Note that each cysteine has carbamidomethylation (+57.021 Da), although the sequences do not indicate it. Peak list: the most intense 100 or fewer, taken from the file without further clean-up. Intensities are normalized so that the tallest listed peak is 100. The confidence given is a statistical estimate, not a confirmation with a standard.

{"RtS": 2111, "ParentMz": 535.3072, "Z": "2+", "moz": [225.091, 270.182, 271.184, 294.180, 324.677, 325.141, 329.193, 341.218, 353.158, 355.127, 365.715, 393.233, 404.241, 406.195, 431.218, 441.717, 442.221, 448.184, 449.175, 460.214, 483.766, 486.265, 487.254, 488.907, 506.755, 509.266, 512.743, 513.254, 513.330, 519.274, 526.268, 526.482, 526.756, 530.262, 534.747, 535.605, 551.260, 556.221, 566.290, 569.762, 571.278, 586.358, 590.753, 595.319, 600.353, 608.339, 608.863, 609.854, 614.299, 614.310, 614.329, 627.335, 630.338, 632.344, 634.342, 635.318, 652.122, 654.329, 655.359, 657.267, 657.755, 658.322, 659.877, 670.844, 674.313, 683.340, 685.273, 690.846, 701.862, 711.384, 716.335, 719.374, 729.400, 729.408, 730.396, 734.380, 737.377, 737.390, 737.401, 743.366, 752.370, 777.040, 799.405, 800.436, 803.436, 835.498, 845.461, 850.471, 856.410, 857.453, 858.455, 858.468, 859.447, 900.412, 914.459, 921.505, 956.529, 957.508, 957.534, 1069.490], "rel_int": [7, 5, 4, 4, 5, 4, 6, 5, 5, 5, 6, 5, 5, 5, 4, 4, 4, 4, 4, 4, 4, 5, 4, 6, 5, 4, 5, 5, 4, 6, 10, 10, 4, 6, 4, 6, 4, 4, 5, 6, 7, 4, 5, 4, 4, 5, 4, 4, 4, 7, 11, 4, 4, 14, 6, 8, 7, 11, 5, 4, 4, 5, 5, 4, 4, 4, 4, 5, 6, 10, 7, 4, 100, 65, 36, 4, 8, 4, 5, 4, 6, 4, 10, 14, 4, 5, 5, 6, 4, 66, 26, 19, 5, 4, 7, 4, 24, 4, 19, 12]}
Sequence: LVGAPPMSLGK [99%]
Chemical formula: C48H84N12O13S
Precursor mass error: -0.3 ppm
Cleavages seen: 5 of 10
Precursor neutral mass: 1068.600 Da
Order not fixed by the main ion series: P6-K11
Peak identities:
  729.400 y7
  857.453 y9
  730.396 y7 iso1
  858.455 y9 iso1
  956.529 y10
  957.534 y10 iso1
  632.344 y6
  800.436 y8
  614.329 y6-H2O
  711.384 y7-H2O
  526.268 int(PPMSL)
  270.182 b3
  341.218 b4

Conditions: Species: Chryseobacterium nematophagum. Sample conditions: material: culture supernatant (secreted proteins); time: overnight culture; extract: TCA precipitation. Digestion enzyme: trypsin. The spectra were recorded on timsTOF HT.